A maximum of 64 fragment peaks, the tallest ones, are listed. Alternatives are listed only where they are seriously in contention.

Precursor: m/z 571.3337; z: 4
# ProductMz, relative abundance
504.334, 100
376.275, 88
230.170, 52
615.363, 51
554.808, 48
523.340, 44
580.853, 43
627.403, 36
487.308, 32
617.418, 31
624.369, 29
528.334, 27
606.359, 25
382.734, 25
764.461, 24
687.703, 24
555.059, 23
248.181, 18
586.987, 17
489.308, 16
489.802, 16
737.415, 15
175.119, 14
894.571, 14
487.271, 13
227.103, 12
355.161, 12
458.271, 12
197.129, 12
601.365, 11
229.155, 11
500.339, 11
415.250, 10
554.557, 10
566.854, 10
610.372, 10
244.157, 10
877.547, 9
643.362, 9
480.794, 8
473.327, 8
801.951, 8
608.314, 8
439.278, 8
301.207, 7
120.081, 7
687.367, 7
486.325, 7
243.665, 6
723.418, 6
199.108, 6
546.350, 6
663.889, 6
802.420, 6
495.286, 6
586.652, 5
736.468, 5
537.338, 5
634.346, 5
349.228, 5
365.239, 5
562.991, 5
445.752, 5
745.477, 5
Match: (tmt)-ANIVHLM(ox)LSSPEQIQK(tmt), probability 90%
Chemical formula: C95[13C]8H174N24[15N]2O29S | Calculated monoisotopic mass: 2281.2870 Da | Matched intensity: 45% | Neutral mass: 2281.306 Da | Order taken from the database: M7-E12
Identified fragments: {"y2": 504.334, "y1": 376.275, "tag ion": 230.170, "b4": 627.403, "y2-NH3": 487.308, "y3": 617.418, "b3": 528.334, "b5++": 382.734, "b5": 764.461, "int(PEQ)": 355.161, "a3": 500.339, "b2": 415.250, "b4-NH3": 610.372, "y2-NH3++": 244.157, "b6": 877.547, "b6++": 439.278, "b1": 301.207, "y2-H2O": 486.325, "a5": 736.468, "y4": 745.477}

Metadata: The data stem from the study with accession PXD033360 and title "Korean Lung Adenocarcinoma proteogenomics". The origin of the sample is Homo sapiens. Recorded for this sample: material: lung tissue; clinical group: never-smoker lung adenocarcinoma without EGFR or ALK alteration; extract: tryptic peptides, high-pH reversed-phase fraction, global proteome; fraction: 17. The sample was digested using trypsin. Instrument and fragmentation method: Q Exactive, HCD.